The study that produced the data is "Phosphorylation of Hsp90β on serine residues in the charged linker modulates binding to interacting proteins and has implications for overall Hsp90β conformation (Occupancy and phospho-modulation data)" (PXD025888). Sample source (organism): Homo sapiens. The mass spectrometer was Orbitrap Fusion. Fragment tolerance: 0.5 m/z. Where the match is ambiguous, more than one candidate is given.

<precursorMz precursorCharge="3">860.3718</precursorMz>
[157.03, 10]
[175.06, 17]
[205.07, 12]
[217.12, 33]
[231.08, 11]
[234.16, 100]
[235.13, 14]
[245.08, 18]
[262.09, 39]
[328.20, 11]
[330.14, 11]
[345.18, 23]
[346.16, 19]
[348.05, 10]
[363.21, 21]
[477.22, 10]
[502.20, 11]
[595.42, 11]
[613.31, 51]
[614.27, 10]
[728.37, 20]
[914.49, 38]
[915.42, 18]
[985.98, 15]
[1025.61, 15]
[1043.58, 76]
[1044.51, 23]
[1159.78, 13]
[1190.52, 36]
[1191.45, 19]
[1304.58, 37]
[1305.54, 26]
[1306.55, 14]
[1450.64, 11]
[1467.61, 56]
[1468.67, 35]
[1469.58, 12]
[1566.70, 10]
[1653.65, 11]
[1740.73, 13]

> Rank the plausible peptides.
NFTMDTESSVYNFEGEDYR[+10.0083]EK[+8.0142]
Certainty: 99%

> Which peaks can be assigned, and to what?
{"234.16": "a2", "245.08": "b2-NH3", "262.09": "b2", "345.18": "b3-H2O", "363.21": "b3", "477.22": "b4-NH3", "595.42": "y4-H2O", "613.31": "y4", "614.27": "y4 isotope", "728.37": "y5", "914.49": "y7", "915.42": "y7 isotope", "985.98": "y16(2+)", "1043.58": "y17(2+) or y8", "1159.78": "y19(2+)", "1190.52": "y9", "1191.45": "y9 isotope", "1304.58": "y10", "1305.54": "y10 isotope", "1450.64": "y11-NH3", "1467.61": "y11", "1468.67": "y11 isotope", "1566.70": "y12", "1653.65": "y13", "1740.73": "y14"}

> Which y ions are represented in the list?
y4, y5, y7, y9, y10, y11, y12, y13, y14, y16 and y19.